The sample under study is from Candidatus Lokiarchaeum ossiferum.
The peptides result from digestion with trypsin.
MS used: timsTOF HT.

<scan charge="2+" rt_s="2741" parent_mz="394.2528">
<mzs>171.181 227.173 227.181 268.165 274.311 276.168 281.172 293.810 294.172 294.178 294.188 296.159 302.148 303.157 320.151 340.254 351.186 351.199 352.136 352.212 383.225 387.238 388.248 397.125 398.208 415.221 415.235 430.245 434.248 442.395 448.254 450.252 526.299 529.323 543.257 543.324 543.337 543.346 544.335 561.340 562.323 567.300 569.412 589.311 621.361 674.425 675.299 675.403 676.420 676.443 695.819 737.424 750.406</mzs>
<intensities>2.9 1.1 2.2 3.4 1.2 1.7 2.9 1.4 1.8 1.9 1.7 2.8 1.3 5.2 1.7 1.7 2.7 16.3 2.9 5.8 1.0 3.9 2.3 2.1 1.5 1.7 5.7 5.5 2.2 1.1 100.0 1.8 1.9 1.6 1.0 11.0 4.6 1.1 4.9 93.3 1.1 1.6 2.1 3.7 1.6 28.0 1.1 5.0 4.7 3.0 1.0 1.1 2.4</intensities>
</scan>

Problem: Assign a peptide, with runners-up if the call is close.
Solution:
1. IILPGFK (90%)

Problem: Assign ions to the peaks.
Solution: 294.18: y2 | 351.20: y3 | 448.25: y4 | 561.34: y5 | 281.17: y5++ | 674.43: y6 | 227.17: b2 | 340.25: b3 | 276.17: y2-H2O | 430.25: y4-H2O | 268.17: int LPG | 302.15: int PGF